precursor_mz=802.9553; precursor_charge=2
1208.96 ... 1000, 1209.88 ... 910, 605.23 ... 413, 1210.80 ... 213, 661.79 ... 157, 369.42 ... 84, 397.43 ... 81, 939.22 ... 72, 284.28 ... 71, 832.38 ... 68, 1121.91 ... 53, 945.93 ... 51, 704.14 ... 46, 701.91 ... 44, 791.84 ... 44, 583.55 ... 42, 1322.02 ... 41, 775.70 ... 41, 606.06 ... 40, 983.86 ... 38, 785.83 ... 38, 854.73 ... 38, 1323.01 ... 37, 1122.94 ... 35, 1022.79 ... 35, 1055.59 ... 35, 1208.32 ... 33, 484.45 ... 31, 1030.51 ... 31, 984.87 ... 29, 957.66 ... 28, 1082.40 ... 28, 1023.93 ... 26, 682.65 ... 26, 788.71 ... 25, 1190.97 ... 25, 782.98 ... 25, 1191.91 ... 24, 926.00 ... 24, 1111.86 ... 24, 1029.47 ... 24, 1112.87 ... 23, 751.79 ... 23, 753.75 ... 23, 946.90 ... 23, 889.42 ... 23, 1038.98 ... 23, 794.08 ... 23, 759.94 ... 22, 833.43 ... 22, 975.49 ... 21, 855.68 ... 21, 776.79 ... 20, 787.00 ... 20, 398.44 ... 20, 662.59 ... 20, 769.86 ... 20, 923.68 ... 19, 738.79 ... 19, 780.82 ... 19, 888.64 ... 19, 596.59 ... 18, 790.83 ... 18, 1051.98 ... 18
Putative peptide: IGIIPQETAVVW[Trp->Kynurenin]FK
Match probability: 85%
Next best: -
Elemental formula: C77H121N17O20; Error: -0.8 ppm; Explained intensity: 72%; Protein match: Chlorophyll a-b binding protein, chloroplastic (Lhca3-2, D8TDJ6); Location: 129-142; Observed mass: 1603.896 Da; Residues the ladder does not order: I1-I3, W12-K14
Fragment assignments: 484.45 = y3 | 583.55 = y4 | 682.65 = y5 | 753.75 = y6 | 854.73 = y7 | 983.86 = y8 | 1111.86 = y9 | 1208.96 = y10 | 605.23 = y10++ | 1322.02 = y11 | 661.79 = y11++ | 284.28 = b3 | 397.43 = b4 | 751.79 = b7 | 923.68 = b9 | 1022.79 = b10 | 1121.91 = b11 | 1190.97 = y10-H2O | 369.42 = a4 | 398.44 = b4 13C | 855.68 = y7 13C | 984.87 = y8 13C | 1023.93 = b10 13C | 1122.94 = b11 13C | 1209.88 = y10 13C | 1323.01 = y11 13C

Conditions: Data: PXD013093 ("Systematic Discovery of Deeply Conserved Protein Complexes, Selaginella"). Sample from Selaginella moellendorffii. Recorded for this sample: run type: fraction series; material: green tissue; extract: native protein extract, size exclusion chromatography; fraction: SEC fraction 23. Proteins were proteolysed with trypsin. Instrument used: Orbitrap Fusion Lumos. MS2 resolution: low (0.5 m/z tolerance).